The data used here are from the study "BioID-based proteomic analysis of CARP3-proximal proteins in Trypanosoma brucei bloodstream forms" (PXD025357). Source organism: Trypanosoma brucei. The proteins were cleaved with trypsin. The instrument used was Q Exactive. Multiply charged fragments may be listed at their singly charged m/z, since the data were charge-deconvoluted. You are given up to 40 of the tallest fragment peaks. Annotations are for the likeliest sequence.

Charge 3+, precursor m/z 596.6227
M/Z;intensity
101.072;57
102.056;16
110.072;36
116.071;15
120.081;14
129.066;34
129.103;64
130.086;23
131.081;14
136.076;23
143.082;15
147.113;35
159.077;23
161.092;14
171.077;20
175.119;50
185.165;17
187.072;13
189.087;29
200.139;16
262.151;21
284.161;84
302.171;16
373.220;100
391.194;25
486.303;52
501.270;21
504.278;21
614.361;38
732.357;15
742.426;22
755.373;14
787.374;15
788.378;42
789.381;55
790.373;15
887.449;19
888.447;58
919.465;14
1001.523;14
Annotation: 175.119 (y1) | 373.220 (y3) | 486.303 (y4) | 614.361 (y5) | 742.426 (y6) | 129.066 (b2) | 101.072 (a2) | 102.056 (Imm-E)
ID: GADGTTEGATGQQQLPTR, 0.90
Mods: none
Cleavages seen: 6 of 17
Source protein: TRAF3-interacting protein 1 C-terminal domain-containing protein (Tb10.70.7880, Q38CJ3)
Residues: 323-340
Measured neutral mass: 1786.846 Da